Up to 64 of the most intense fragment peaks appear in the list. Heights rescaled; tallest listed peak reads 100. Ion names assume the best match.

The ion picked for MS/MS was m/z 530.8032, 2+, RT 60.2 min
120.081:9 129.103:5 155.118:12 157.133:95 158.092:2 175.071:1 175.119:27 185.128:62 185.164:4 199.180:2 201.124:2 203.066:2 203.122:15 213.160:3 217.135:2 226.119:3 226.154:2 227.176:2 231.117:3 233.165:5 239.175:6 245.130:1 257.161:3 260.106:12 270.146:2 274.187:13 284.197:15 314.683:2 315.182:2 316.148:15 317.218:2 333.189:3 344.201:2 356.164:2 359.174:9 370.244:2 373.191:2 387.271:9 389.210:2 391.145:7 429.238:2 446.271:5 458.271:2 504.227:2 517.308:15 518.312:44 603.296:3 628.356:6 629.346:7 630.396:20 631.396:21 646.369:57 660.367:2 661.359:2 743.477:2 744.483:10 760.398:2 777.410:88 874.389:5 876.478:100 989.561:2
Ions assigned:
- 876.48: y7+
- 157.13: a2+
- 777.41: y6+
- 185.13: b2+
- 646.37: y5+
- 518.31: y4+
- 175.12: y1+
- 203.12: int. VM-CO
- 284.20: b3+
- 274.19: y2+
- 260.11: int. MQ
- 387.27: y3+
- 359.17: int. VMQ
- 629.35: y5-NH3+
- 391.15: int. MQM
- 185.16: int. IV-CO
- 257.16: y2-NH3+
- 213.16: int. IV
- 231.12: int. VM
- 373.19: int. QML
- 370.24: y3-NH3+
- 389.21: y6++
- 989.56: y8+
- 158.09: y1-NH3+
- 344.20: int. IVM
- 217.14: int. ML-CO
- 504.23: int. MQML
- 245.13: int. ML
First choice: AIVMQMLVR
Certainty: very strong, 99%
Chemical formula: C46H85N13O11S2
Calculated monoisotopic mass: 1059.5933 Da
Error: -1.4 ppm
Intensity explained: 77%
Bonds covered: 8 of 8
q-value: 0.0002
Residues whose order the peaks leave open: none

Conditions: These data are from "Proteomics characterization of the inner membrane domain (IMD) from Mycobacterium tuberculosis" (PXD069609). The sample was sourced from Mycobacterium tuberculosis TBR27. Membrane fractions pelleted, SDS-PAGE short run, in-gel trypsin digestion; nanoLC on C18 column, 150 min gradient, Q Exactive DDA, HCD. Experimental condition: material: inner membrane domain fraction; medium: Middlebrook 7H9 with OADC. The protein sample was treated with trypsin for digestion. Data were collected on Q Exactive.